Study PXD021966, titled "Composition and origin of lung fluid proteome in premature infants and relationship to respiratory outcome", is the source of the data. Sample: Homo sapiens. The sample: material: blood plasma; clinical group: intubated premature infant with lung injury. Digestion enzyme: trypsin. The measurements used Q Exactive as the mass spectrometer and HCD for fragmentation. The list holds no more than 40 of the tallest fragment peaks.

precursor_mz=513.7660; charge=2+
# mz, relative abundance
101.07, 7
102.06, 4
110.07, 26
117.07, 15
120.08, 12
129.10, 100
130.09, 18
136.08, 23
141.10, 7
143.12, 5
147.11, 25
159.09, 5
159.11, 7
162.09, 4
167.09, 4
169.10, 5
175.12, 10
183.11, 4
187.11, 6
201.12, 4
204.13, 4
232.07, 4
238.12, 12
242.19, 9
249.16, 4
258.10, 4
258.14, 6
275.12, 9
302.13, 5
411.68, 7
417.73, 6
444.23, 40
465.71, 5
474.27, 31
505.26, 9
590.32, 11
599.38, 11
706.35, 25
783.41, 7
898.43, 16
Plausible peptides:
1. KDYWSTVK: 80%
Matched peaks: y1-H2O (129.10) | y1-NH3 (130.09) | immonium Y (136.08) | y1 (147.11) | immonium W (159.09) | precursor-NH3++ (505.26) | y6 (783.41) | y7 (898.43)